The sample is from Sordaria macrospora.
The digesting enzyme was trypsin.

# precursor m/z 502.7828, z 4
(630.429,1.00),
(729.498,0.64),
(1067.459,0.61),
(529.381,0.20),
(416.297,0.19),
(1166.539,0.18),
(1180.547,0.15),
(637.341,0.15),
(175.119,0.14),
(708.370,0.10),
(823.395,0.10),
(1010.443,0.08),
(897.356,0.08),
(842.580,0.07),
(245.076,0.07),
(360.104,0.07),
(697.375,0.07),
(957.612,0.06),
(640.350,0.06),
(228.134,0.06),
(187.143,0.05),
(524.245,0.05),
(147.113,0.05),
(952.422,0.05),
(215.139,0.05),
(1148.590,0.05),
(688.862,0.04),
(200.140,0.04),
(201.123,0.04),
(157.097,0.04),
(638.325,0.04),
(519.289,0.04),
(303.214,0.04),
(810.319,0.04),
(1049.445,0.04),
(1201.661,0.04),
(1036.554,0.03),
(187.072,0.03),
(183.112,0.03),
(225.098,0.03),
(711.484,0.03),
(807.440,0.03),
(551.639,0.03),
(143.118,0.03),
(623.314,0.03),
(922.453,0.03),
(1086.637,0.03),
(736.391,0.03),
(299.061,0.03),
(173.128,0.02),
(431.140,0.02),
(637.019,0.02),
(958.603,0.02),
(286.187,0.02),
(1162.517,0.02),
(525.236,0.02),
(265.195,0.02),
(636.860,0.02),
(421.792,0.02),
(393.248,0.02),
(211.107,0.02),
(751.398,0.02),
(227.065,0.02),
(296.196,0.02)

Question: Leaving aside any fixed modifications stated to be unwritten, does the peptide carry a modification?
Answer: Negative.

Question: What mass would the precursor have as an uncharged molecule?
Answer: By the relation M = (m/z − 1.00728) × 4, M is 2007.102 Da.

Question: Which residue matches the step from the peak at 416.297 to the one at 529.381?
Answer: The gap equals 113.084 and corresponds to leucine or isoleucine (L/I), which has a residue mass of 113.084.

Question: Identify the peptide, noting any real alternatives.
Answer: VGLSHELADEDIVTIIKR, probability 99%

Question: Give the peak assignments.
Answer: 630.429 (y5), 729.498 (y6), 529.381 (y4), 416.297 (y3), 1166.539 (b11), 175.119 (y1), 842.580 (y7), 245.076 (int DE), 360.104 (int DED), 957.612 (y8), 187.143 (int TI-28), 215.139 (int TI), 200.140 (y3-17^2+), 201.123 (int LS), 157.097 (b2), 303.214 (y2), 1201.661 (y10), 187.072 (int AD), 183.112 (int LS-18), 225.098 (int SH), 711.484 (y6-18), 807.440 (b8), 623.314 (b6), 922.453 (b9), 1086.637 (y9), 736.391 (b7), 173.128 (int LS-28), 431.140 (int ADED), 637.019 (y17^3+), 286.187 (y2-17), 265.195 (y4^2+), 636.860 (y11^2+), 421.792 (y7^2+), 227.065 (int DE-18)